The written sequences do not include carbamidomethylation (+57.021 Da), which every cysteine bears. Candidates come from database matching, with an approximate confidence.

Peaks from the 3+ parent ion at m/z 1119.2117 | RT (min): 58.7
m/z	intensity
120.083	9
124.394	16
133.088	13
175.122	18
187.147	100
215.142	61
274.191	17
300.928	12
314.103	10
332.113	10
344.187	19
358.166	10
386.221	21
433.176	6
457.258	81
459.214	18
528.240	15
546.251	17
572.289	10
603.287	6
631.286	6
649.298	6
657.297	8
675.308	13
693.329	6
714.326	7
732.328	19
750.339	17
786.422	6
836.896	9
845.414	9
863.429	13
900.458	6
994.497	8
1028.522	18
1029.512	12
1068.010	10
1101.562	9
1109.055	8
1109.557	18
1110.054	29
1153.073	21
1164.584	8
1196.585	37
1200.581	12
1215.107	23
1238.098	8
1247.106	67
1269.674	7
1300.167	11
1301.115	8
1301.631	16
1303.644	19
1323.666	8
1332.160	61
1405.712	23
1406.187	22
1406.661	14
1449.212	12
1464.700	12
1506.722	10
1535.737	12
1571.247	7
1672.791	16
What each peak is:
- y1 +R, 175.122
- y3 +PN, 386.221
- y4 +A, 457.258
- y5 +D, 572.289
- y7 +TL, 786.422
- y8 +N, 900.458
- y9 +Q, 1028.522
- y11 +GD, 1200.581
- y12 +T, 1301.631
- y13 +Y, 1464.700
- y14 +A, 1535.737
- y15 +H, 1672.791
- y15++, 836.896
- y18++ +TTI, 994.497
- y19++ +M(ox), 1068.010
- y21++ +GL, 1153.073
- y22++ +S, 1196.585
- y23++ +T, 1247.106
- y24++ +I, 1303.644
- y25++ +G, 1332.160
- y26++ +F, 1405.712
- y27++ +S, 1449.212
- y28++ +D, 1506.722
- y29++ +E, 1571.247
- b2 +TL, 215.142
- b3 +E, 344.187
- b4 +D, 459.214
- b5 +S, 546.251
- b6 +F, 693.329
- b7 +G, 750.339
- b8 +I, 863.429
- y22-CH4SO++, 1164.584
- y23-CH4SO++, 1215.107
- y23-H2O++, 1238.098
- y25-CH4SO++, 1300.167
- y25-NH3++, 1323.666
- b5-H2O, 528.240
- b6-H2O, 675.308
- b7-H2O, 732.328
- b8-H2O, 845.414
- a2, 187.147
- int. EDS-H2O, 314.103
- int. EDS, 332.113
- int. LED, 358.166
- imm. F, 120.083
Putative peptide: TLEDSFGITSGLM(ox)TTIHAYTGDQNTLDAPNR
Confidence: 99%
Molecular formula: C142H223N39O53S
Calculated monoisotopic mass: 3354.5674 Da
Error: +13.7 ppm
Share of listed intensity explained: 80%
Cleavages seen: 23 of 30
From protein: Glyceraldehyde-3-phosphate dehydrogenase (gap, A0A1D2K175)
Location: 162-192
Residues whose order the peaks leave open: T1-L2, G11-L12, T14-I16, G21-D22, T25-L26, P29-N30

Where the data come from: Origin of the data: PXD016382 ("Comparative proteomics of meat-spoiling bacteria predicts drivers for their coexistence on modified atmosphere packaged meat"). Sample conditions: material: bacterial cells; medium: meat simulation medium; time: exponential growth phase. The proteins underwent trypsin digestion. Precursors were fragmented using HCD; instrument: Q Exactive HF-X.